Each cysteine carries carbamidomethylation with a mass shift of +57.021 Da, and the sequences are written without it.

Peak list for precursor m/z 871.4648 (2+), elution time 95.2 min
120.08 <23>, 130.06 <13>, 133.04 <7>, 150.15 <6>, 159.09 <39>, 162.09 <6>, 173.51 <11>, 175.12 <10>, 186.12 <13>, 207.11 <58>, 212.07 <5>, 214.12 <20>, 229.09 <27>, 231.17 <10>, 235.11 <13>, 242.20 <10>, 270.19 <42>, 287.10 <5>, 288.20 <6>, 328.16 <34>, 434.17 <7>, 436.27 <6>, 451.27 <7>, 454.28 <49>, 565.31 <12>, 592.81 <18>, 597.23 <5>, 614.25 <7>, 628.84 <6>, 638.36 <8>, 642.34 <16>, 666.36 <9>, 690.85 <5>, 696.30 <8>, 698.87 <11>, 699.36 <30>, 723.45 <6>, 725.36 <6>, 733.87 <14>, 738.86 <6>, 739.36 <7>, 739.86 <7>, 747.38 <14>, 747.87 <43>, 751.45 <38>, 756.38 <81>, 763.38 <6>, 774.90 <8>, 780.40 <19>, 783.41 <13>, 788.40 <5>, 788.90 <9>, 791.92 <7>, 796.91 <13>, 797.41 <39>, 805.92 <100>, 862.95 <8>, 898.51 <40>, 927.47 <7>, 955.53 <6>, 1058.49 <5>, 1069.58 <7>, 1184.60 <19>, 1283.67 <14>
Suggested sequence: RLPSPSLFGNDVNNVL
How sure: very high
Runners-up: nothing close
Mods: none
Molecular formula: C77H124N22O24
Monoisotopic mass: 1740.9159 Da
Precursor error: -0.5 ppm
Labelled peaks:
Imm-F: 120.08
VN-CO internal: 186.12
VN internal: 214.12
NN internal: 229.09
y2: 231.17
a2: 242.20
b2: 270.19
GND internal: 287.10
VNN internal: 328.16
FGND internal: 434.17
b4-H2O: 436.27
b4: 454.28
b11^2+: 592.81
b6: 638.36
b12^2+: 642.34
b13-NH3^2+: 690.85
b13^2+: 699.36
a7: 723.45
b14-H2O^2+: 747.38
b14-NH3^2+: 747.87
b7: 751.45
b14^2+: 756.38
b15-H2O^2+: 796.91
b15-NH3^2+: 797.41
b15^2+: 805.92
precursor-NH3^2+: 862.95
b8: 898.51
b9: 955.53
b10: 1069.58
b11: 1184.60
b12: 1283.67

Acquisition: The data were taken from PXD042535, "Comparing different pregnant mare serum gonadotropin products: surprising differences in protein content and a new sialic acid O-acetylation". Species: Equus caballus. The study compares the protein composition and the site-specific N-glycosylation of four commercial pregnant mare serum gonadotropin (equine chorionic gonadotropin) products by proteomics. Each product is one run, analysed for protein identification and glycopeptides. Experimental condition: material: pregnant mare serum gonadotropin product; product: company C. Proteins were proteolysed with trypsin. Acquisition was done on Q Exactive.